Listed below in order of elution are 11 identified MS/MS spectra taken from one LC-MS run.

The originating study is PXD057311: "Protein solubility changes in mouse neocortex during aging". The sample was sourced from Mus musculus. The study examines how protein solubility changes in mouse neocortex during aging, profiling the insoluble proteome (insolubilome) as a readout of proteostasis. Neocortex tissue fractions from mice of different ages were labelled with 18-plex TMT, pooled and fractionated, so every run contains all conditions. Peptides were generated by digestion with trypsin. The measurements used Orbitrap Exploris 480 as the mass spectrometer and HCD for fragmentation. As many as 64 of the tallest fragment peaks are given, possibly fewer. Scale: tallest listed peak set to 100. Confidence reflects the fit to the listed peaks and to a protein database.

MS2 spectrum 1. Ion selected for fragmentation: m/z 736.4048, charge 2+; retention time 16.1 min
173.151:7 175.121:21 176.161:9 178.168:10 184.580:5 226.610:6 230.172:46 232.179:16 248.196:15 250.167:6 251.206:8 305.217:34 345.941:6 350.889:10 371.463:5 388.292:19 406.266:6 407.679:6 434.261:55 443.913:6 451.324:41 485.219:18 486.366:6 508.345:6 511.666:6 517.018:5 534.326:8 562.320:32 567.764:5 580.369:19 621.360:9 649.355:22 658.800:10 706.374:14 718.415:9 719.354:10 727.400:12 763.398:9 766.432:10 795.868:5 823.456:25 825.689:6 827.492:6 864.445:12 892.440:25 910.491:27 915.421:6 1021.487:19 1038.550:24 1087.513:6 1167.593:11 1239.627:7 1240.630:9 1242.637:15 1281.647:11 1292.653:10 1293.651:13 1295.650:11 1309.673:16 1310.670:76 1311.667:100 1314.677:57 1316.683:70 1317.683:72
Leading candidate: (tmtpro)-EQSGGEEK(tmtpro), probability 99%
Theoretical neutral mass: 1470.7811 Da
Share of listed intensity explained: 34%
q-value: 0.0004
Protein match: Sodium channel protein type 1 subunit alpha (Scn1a, A2APX8)
Protein positions: 508-515
Ion assignments: y1 (451.324); y2 (580.369); y4 (766.432); y5 (823.456); y6 (910.491); y7 (1038.550); b1 (434.261); b2 (562.320); b3 (649.355); b4 (706.374); b5 (763.398); b6 (892.440); b7 (1021.487); a1 (406.266); a2 (534.326); a3 (621.360); a6 (864.445); p-H2O^2 (727.400); cleaved tag (305.217)

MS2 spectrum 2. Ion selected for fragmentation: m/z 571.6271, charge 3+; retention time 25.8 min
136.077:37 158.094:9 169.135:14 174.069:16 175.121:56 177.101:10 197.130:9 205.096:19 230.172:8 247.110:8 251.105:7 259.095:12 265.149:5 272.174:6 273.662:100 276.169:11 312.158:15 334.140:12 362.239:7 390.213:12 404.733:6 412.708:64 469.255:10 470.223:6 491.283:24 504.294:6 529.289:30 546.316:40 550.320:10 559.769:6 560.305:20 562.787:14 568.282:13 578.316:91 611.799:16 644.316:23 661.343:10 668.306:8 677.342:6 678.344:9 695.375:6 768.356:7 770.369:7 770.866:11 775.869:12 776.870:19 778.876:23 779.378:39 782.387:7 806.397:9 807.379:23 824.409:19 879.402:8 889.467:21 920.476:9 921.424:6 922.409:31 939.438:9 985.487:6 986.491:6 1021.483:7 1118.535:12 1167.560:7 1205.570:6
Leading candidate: (tmtpro)-GESPVDYDGGRTR, probability 99%
Theoretical neutral mass: 1711.8450 Da
Share of listed intensity explained: 70%
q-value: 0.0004
Protein match: Protein disulfide-isomerase A6 (Pdia6, Q922R8)
Protein positions: 246-258
Ion assignments: y1 (175.121); y2 (276.169); y5 (546.316); y5^2 (273.662); y6 (661.343); y7 (824.409); y7^2 (412.708); y8 (939.438); y8^2 (470.223); y10^2 (568.282); y11^2 (611.799); b1 (362.239); b2 (491.283); b3 (578.316); b6 (889.467); b8 (1167.560); y1-NH3 (158.094); y5-NH3 (529.289); y5-NH3^2 (265.149); y6-NH3 (644.316); y7-H2O (806.397); y7-NH3 (807.379); y8-H2O (921.424); y8-NH3 (922.409); y9-NH3 (1021.483); y10-NH3 (1118.535); y10-NH3^2 (559.769); y11-NH3 (1205.570); b3-H2O (560.305); a3 (550.320); internal PV-CO (169.135); internal PV (197.130); internal PVD (312.158); immonium Y (136.077)

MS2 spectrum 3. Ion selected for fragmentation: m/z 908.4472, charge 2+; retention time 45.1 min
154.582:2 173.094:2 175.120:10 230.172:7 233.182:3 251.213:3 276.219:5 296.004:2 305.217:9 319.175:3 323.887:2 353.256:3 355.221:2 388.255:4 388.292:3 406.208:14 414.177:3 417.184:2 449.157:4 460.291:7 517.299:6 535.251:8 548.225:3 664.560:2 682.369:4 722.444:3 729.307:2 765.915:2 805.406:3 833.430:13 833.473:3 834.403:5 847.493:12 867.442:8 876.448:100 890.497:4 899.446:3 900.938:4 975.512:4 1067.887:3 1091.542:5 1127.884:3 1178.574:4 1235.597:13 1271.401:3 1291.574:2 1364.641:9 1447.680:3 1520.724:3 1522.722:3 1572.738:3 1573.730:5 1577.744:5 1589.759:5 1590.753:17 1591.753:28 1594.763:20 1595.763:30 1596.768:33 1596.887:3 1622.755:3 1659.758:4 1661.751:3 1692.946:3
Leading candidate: (tmtpro)-M(ox)EGSGSLGLEESGSR, probability 90%
Theoretical neutral mass: 1814.8641 Da
Share of listed intensity explained: 40%
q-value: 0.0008
Protein match: Nuclear inhibitor of protein phosphatase 1 (Ppp1r8, Q8R3G1)
Protein positions: 238-252
Ion assignments: y1 (175.120); y3 (319.175); y4 (406.208); y5 (535.251); y8 (834.403); y11 (1091.542); y12 (1178.574); y13 (1235.597); y14 (1364.641); b2-CH4SO (517.299); b6-CH4SO (805.406); b8-CH4SO (975.512); p-CH4SO^2 (876.448); p-H2O^2 (899.446); cleaved tag (305.217)

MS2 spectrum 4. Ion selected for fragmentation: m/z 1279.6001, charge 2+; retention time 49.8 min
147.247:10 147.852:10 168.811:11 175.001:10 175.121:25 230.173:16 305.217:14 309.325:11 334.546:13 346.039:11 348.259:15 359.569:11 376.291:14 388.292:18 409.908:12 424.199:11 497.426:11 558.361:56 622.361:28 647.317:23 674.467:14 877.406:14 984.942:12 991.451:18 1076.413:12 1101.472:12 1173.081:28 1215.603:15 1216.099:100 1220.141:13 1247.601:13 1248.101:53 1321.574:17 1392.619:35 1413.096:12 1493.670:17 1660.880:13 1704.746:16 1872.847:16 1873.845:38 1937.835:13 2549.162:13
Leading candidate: (ac)-M(ox)K(tmtpro)PAM(ox)ETAAEENTEQSQER, probability 90%
Theoretical neutral mass: 2557.1597 Da
Share of listed intensity explained: 27%
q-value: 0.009
Protein match: Neuronal membrane glycoprotein M6-b (Gpm6b, P35803)
Protein positions: 1-19
Ion assignments: y1 (175.121); y5 (647.317); y7 (877.406); y8 (991.451); b2 (622.361); y15-CH4SO (1704.746); y17-CH4SO (1872.847); b2-CH4SO (558.361); p-CH4SO^2 (1247.601); cleaved tag (305.217)

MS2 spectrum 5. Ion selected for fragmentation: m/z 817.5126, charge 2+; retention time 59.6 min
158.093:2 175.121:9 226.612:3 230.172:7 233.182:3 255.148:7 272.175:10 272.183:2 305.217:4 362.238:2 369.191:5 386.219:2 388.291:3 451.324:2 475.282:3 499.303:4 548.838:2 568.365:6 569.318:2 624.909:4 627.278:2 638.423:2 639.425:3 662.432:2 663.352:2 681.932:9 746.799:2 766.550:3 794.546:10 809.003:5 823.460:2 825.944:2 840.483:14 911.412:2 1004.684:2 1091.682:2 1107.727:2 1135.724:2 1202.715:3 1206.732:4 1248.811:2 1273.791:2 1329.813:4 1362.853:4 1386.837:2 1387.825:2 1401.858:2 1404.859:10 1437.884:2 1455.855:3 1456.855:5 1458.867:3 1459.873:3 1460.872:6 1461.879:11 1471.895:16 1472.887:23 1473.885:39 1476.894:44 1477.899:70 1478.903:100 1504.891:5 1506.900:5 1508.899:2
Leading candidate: (tmtpro)-GK(tmtpro)PLMLNPR, probability 99%
Theoretical neutral mass: 1632.9995 Da
Share of listed intensity explained: 21%
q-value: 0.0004
Protein match: NAD-dependent malic enzyme, mitochondrial (Me2, Q99KE1)
Protein positions: 25-33
Ion assignments: y1 (175.121); y2 (272.175); y3 (386.219); y4 (499.303); y7 (840.483); b1 (362.238); b2 (794.546); b4 (1004.684); b5 (1135.724); b5^2 (568.365); b6 (1248.811); b6^2 (624.909); b7 (1362.853); b7^2 (681.932); y1-NH3 (158.093); y2-NH3 (255.148); y3-NH3 (369.191); y7-NH3 (823.460); a2 (766.550); a5 (1107.727); p-NH3^2 (809.003); internal PLMLN (569.318); cleaved tag (305.217)

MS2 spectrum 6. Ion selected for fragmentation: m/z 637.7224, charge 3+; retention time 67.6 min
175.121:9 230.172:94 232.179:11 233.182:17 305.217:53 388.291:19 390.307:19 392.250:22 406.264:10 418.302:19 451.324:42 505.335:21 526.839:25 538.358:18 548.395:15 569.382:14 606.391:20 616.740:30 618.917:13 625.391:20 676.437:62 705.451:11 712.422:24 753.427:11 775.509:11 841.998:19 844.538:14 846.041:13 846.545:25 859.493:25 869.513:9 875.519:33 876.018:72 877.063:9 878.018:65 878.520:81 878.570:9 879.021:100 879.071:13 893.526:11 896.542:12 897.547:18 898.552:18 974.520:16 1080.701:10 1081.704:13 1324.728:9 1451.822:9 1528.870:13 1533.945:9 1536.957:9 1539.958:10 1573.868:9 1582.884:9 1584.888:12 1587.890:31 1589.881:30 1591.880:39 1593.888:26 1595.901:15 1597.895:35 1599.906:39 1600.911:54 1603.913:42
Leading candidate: (tmtpro)-SLK(tmtpro)DFSSSK(tmtpro), probability 90%
Theoretical neutral mass: 1910.1295 Da
Share of listed intensity explained: 17%
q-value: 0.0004
Protein match: Syntaxin-binding protein 1 (Stxbp1, O08599)
Protein positions: 306-314
Ion assignments: y1 (451.324); y2 (538.358); y3 (625.391); y4 (712.422); y5 (859.493); y6 (974.520); b1 (392.250); b2 (505.335); b4^2 (526.839); cleaved tag (305.217)

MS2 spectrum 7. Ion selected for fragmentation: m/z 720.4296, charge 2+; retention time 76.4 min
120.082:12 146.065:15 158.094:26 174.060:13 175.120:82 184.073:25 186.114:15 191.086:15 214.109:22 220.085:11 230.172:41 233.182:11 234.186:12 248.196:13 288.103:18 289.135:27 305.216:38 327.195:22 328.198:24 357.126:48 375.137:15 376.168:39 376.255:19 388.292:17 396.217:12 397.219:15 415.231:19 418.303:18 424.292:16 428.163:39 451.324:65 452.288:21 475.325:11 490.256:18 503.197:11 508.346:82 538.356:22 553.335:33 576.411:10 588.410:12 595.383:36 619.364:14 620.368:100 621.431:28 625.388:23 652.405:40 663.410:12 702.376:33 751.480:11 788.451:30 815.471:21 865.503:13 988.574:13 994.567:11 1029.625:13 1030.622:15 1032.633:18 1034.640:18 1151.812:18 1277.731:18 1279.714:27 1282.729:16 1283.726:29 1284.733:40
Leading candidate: (tmtpro)-FTVYSSK(tmtpro), probability 99%
Theoretical neutral mass: 1438.8317 Da
Share of listed intensity explained: 21%
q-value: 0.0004
Protein match: Cyclin-dependent kinase 14 (Cdk14, O35495)
Protein positions: 371-377
Ion assignments: y1 (451.324); y2 (538.356); y3 (625.388); y4 (788.451); y6 (988.574); b1 (452.288); b2 (553.335); b3 (652.405); b4 (815.471); a1 (424.292); immonium F (120.082); cleaved tag (305.216)

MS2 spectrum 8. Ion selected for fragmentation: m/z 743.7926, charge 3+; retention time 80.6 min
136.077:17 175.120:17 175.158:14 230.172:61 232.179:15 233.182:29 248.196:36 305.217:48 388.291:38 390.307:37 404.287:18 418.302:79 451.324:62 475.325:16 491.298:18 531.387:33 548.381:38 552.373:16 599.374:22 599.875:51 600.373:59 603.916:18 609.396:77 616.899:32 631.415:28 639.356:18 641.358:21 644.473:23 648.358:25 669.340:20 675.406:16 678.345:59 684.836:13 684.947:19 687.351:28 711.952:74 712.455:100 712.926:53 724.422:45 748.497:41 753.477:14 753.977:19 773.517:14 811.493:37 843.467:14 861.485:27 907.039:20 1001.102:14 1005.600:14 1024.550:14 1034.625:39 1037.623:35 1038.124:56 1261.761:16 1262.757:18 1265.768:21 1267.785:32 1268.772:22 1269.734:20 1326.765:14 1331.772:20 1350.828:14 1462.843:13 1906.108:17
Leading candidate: (tmtpro)-LILEK(tmtpro)YHDGTK(tmtpro), probability 99%
Theoretical neutral mass: 2228.3350 Da
Share of listed intensity explained: 29%
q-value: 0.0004
Protein match: 2',3'-cyclic-nucleotide 3'-phosphodiesterase (Cnp, P16330)
Protein positions: 69-79
Ion assignments: y1 (451.324); y2 (552.373); y3 (609.396); y4 (724.422); y5 (861.485); y6 (1024.550); b1 (418.302); b2 (531.387); b3 (644.473); b4 (773.517); b6^2 (684.947); b7^2 (753.477); y5-H2O (843.467); a1 (390.307); immonium Y (136.077); cleaved tag (305.217); b7^2+i (753.977)

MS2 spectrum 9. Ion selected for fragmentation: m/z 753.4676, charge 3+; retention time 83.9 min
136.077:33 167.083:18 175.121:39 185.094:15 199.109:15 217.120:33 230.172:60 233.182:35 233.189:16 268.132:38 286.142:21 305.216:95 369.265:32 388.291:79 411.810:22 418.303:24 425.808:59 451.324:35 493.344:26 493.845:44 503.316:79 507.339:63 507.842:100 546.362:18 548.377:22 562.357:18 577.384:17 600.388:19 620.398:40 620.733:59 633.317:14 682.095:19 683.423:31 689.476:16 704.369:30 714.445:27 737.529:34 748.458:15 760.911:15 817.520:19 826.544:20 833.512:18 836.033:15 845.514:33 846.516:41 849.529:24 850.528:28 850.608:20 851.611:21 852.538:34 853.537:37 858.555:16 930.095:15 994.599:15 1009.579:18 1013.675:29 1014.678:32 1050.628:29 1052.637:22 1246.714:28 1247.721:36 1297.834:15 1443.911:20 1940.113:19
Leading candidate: (tmtpro)-K(tmtpro)LYPSVEK(tmtpro)PSTP, probability 90%
Theoretical neutral mass: 2257.3504 Da
Share of listed intensity explained: 25%
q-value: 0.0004
Protein match: Mitochondrial fission process protein 1 (Mtfp1, Q9CRB8)
Protein positions: 155-166
Ion assignments: y2 (217.120); y5 (833.512); b1 (737.529); b1^2 (369.265); b2 (850.608); b2^2 (425.808); b3 (1013.675); b3^2 (507.339); y2-H2O (199.109); y3-H2O (286.142); immonium Y (136.077); cleaved tag (305.216); b2+i (851.611); b3+i (1014.678)

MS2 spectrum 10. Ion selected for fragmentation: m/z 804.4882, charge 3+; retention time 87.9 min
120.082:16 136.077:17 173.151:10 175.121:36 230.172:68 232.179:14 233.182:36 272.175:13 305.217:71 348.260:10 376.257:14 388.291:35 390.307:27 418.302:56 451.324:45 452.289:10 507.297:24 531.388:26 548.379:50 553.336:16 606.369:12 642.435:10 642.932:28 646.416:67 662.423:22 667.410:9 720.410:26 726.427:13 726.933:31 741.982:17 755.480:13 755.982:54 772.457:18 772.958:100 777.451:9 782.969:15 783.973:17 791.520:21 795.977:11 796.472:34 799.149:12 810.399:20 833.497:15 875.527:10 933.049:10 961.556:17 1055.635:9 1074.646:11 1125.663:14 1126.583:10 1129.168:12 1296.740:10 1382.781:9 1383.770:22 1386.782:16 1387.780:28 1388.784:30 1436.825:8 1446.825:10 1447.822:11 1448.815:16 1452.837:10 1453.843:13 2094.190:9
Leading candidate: (tmtpro)-AMVNLQIQK(tmtpro)DNPK(tmtpro), probability 99%
Theoretical neutral mass: 2410.4188 Da
Share of listed intensity explained: 23%
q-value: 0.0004
Protein match: CDGSH iron-sulfur domain-containing protein 1 (Cisd1, Q91WS0)
Protein positions: 43-55
Ion assignments: y1 (451.324); y2 (548.379); y3 (662.423); y4 (777.451); b1 (376.257); b2 (507.297); b3 (606.369); b4 (720.410); b5 (833.497); b6 (961.556); b7 (1074.646); b10^2 (875.527); a1 (348.260); cleaved tag (305.217)

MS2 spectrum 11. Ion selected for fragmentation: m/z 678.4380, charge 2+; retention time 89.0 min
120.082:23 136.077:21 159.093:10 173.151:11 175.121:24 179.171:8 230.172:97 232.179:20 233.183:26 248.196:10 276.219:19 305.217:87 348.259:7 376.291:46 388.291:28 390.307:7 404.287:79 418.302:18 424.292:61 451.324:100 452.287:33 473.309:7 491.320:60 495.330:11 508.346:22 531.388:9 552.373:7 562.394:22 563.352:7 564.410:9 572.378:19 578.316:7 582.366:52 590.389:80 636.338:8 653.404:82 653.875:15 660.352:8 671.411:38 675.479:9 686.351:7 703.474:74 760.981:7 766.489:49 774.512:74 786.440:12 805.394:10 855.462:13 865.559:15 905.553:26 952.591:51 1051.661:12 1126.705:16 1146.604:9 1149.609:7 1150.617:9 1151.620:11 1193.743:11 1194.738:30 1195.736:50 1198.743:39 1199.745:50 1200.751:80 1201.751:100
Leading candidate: (tmtpro)-VSVIAMK(tmtpro), probability 99%
Theoretical neutral mass: 1354.8503 Da
Share of listed intensity explained: 47%
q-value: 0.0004
Protein match: Tenascin (Tnc, Q80YX1)
Protein positions: 1686-1692
Ion assignments: y1 (451.324); y2 (582.366); y3 (653.404); y4 (766.489); y5 (865.559); y6 (952.591); b1 (404.287); b2 (491.320); b3 (590.389); b4 (703.474); b5 (774.512); b6 (905.553); b2-H2O (473.309); b3-H2O (572.378); a1 (376.291); a3 (562.394); a4 (675.479); cleaved tag (305.217)